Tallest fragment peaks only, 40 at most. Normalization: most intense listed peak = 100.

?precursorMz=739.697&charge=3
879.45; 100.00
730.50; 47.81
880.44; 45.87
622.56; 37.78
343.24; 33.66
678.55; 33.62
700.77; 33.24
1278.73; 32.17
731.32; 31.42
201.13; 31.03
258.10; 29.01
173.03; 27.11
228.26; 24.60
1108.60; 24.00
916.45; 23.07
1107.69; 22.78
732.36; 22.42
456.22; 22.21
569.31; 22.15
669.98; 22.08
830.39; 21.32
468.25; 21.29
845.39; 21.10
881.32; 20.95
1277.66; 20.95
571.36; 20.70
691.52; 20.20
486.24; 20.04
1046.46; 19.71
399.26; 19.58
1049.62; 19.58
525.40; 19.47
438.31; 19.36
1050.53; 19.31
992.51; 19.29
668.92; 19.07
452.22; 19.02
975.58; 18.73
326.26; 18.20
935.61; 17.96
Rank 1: MPNIIYLEPTESVYDAAYK
Confidence: 0.99
Next best: none
PTMs: none; Elemental formula: C102H153N21O32S; Monoisotopic mass: 2216.0711 Da; Cleavages seen: 8 of 18; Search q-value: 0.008
Interpreted peaks:
| m/z | ion |
|---|---|
| 201.13 | a2 |
| 343.24 | b3 |
| 438.31 | b4-H2O |
| 452.22 | y4 |
| 456.22 | b4 |
| 569.31 | b5 |
| 622.56 | y11²⁺ |
| 730.50 | y6 |
| 845.39 | b7 |
| 916.45 | y8 |

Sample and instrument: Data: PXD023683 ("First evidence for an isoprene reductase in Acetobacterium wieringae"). The sample: organism: enrichment culture (Acetobacterium wieringae and Comamonas sp.); material: cells; medium: H2/bicarbonate minimal medium; treatment: no isoprene; time: 10 days. The protease here was trypsin. MS/MS on Orbitrap Fusion Lumos, fragmentation by HCD. Low-resolution MS/MS; allow 0.5 m/z on fragment masses.